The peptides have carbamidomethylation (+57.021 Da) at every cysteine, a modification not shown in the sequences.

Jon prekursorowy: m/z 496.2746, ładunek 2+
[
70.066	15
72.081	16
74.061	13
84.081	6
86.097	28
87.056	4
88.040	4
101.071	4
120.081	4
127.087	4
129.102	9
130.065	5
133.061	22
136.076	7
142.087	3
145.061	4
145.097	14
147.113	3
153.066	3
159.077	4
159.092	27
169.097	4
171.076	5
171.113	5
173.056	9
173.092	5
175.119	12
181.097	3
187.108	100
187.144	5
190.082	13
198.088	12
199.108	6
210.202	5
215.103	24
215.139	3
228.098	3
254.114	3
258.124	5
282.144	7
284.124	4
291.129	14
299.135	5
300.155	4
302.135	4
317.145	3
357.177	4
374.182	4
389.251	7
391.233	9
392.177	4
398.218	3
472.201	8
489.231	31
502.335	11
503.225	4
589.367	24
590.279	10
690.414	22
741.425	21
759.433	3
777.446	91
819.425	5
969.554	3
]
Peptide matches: {"DVSTSITLR": 0.99}
Calculated monoisotopic mass: 990.5346 Da
Error: +0.1 ppm
Explained intensity: 52%
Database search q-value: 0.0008
From protein: Uncharacterized protein (NVIE_016740, A0A060HS03)
Position in protein: 702-710
Organism: Nitrososphaera viennensis
Precursor neutral mass: 990.535 Da
Residues the ladder does not order: D1-V2, T7-L8
Marked peaks:
mz,ion
72.081,Imm-V
74.061,Imm-T
86.097,Imm-L/I
88.040,a1
175.119,y1
187.108,a2
187.144,IT-CO internal
215.103,b2
215.139,IT internal
284.124,b3-H2O
302.135,b3
389.251,y3
472.201,b5-H2O
502.335,y4
589.367,y5
690.414,y6
759.433,y7-H2O
777.446,y7

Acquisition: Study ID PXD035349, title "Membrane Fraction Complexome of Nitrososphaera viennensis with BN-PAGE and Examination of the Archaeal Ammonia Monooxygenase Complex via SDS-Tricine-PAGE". This one is from Nitrososphaera viennensis EN76. Experimental condition: strain: EN76; material: membrane fraction; medium: freshwater medium with ammonium chloride and pyruvate; setting: continuous bioreactor culture; extract: n-dodecyl-beta-D-maltoside solubilised membrane proteins, gel bands. The sample was digested using trypsin. Tandem mass spectra were obtained on Q Exactive HF. Multiply charged fragments may be listed at their singly charged m/z, since the data were charge-deconvoluted.